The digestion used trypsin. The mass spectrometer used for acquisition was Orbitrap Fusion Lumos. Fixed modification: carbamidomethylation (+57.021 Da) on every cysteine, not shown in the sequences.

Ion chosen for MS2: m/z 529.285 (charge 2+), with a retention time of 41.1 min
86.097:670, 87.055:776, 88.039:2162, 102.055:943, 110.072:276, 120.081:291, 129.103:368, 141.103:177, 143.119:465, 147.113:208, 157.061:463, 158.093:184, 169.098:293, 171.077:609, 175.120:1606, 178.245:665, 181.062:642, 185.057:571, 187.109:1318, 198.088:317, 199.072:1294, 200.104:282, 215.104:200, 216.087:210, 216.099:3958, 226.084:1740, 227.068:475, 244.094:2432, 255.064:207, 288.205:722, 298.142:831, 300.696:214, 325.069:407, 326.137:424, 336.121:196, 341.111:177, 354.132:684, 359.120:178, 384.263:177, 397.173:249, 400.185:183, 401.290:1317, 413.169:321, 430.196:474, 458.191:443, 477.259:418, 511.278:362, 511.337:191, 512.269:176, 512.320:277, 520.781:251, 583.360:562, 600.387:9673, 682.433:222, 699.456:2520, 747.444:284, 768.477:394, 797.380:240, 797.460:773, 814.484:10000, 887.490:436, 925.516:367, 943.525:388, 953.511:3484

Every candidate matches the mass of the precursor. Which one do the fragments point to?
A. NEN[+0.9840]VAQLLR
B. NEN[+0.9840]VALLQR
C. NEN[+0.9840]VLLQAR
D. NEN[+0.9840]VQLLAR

Answer A: NEN[+0.9840]VAQLLR.

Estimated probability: 0.99
Matched peaks: L/I immonium at 86.097 | a1+ at 87.055 | E immonium at 102.055 | y1-NH3+ at 158.093 | y1+ at 175.120 | int. N[+0.9840]V-CO at 187.109 | int. AQ at 200.104 | int. N[+0.9840]V at 215.104 | a2+ at 216.099 | b2-H2O+ at 226.084 | b2-NH3+ at 227.068 | b2+ at 244.094 | y2+ at 288.205 | y5++ at 300.696 | b3-H2O+ at 341.111 | b3+ at 359.120 | y3-NH3+ at 384.263 | y3+ at 401.290 | a4+ at 430.196 | b4+ at 458.191 | y4-H2O+ at 511.337 | y4-NH3+ at 512.320 | precursor-NH3++ at 520.781 | y5-NH3+ at 583.360 | y5+ at 600.387 | y6-NH3+ at 682.433 | y6+ at 699.456 | y7-NH3+ at 797.460 | y7+ at 814.484 | y8-H2O+ at 925.516 | y8+ at 943.525